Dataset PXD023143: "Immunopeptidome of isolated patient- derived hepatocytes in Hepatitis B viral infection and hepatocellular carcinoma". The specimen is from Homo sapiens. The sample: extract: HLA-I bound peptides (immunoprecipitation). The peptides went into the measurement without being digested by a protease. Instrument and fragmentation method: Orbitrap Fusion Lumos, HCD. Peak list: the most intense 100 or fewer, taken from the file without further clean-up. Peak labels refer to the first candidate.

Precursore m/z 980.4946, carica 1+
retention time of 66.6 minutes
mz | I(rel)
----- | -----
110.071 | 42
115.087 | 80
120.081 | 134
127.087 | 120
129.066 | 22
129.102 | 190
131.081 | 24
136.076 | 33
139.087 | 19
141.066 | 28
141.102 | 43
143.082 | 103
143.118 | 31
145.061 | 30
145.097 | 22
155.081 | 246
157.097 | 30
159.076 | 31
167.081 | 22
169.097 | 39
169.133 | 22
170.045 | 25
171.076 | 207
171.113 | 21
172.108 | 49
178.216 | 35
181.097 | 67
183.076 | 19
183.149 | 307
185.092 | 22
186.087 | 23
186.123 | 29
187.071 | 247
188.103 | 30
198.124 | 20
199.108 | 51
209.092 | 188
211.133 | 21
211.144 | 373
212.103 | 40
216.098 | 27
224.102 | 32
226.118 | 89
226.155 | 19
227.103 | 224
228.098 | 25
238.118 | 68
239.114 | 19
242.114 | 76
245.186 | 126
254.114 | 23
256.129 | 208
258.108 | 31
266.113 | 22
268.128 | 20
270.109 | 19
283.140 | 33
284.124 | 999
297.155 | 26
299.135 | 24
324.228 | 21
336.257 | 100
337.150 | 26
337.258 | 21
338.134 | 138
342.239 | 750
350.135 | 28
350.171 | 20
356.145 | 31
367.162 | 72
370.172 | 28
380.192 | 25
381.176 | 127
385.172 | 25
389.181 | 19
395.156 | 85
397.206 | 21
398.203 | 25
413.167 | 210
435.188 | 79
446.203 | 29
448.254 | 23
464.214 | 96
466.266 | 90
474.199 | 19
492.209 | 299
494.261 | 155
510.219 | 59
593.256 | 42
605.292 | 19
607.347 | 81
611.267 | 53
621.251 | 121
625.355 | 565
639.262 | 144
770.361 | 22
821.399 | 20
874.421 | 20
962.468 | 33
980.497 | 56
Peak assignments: y2 at 245.186, y3 at 342.239, y6 at 625.355, b2 at 227.103, b3 at 356.145, b5 at 510.219, b6 at 639.262, y3-H2O at 324.228, y6-H2O at 607.347, b4-H2O at 435.188, b5-H2O at 492.209, b6-H2O at 621.251, a2 at 199.108, a6 at 611.267, precursor at 980.497, int. EPG-H2O at 266.113, int. EPG at 284.124, int. PEPG at 381.176, int. GEPL at 397.206, int. EPGE at 413.167, int. PGEPL at 494.261
ID: EPEPGEPLL 0.99
Monoisotopic mass: 979.4862 Da
Intensity explained: 47%
Species: Homo sapiens
Neutral mass: 979.487 Da